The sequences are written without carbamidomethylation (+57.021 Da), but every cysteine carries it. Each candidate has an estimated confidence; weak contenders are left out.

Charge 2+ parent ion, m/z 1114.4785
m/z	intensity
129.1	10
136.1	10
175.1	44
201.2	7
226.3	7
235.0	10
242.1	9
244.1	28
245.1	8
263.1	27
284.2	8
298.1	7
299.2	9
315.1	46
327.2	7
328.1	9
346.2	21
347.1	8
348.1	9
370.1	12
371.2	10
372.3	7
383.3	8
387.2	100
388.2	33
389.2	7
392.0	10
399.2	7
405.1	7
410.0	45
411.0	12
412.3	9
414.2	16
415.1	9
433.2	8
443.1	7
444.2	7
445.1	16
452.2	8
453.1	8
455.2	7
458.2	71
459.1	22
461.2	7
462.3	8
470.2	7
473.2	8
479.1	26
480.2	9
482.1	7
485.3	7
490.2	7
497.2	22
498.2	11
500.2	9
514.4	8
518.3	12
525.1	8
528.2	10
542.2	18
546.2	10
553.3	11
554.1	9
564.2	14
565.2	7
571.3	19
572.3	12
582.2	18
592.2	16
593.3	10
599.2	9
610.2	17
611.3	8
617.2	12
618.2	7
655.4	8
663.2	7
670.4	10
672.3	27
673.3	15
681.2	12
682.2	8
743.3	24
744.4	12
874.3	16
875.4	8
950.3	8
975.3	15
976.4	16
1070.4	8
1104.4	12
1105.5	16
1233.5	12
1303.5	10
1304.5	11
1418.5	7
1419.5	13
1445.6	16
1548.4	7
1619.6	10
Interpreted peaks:
175.1  y1 +R
387.2  y3 +PD
458.2  y4 +A
571.3  y5 +L
672.3  y6 +T
743.3  y7 +A
874.3  y8 +M
975.3  y9 +T
1104.4  y10 +E
1303.5  y12 +AQ
1418.5  y13 +D
263.1  b2 +M[Oxidation]D
410.0  b3 +M[Oxidation]
497.2  b4 +S
610.2  b5 +L
681.2  b6 +A
370.1  y3-NH3
655.4  y6-NH3
392.0  b3-H2O
479.1  b4-H2O
592.2  b5-H2O
663.2  b6-H2O
235.0  a2
582.2  a5
553.3  y5-H2O or y10²⁺
1105.5  precursor-H2O²⁺
388.2  y3 M+1
411.0  b3 M+1
459.1  y4 M+1
480.2  b4-H2O M+1
611.3  b5 M+1
673.3  y6 M+1
744.4  y7 M+1
875.4  y8 M+1
Candidate: M[Oxidation]DM[Oxidation]SLAEDAQETMATLAPDR
How sure: 99%
Modified residues: oxidation on M1 and oxidation on M3 | Molecular formula: C88H146N24O37S3 | Theoretical neutral mass: 2226.9443 Da | Precursor mass error: -0.8 ppm | Bond coverage: 16 of 19 | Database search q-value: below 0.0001 | Stretches of unproven order: M1-D2, A9-Q10, P18-D19

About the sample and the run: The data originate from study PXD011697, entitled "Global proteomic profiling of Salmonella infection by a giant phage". Sampled organism(s): Salmonella phage SPN3US. Conditions of this sample: material: cells; medium: M9CA medium with glucose. The proteins had been digested by trypsin. Spectra were acquired on Orbitrap Fusion Lumos. MS2 resolution: low (0.5 m/z tolerance).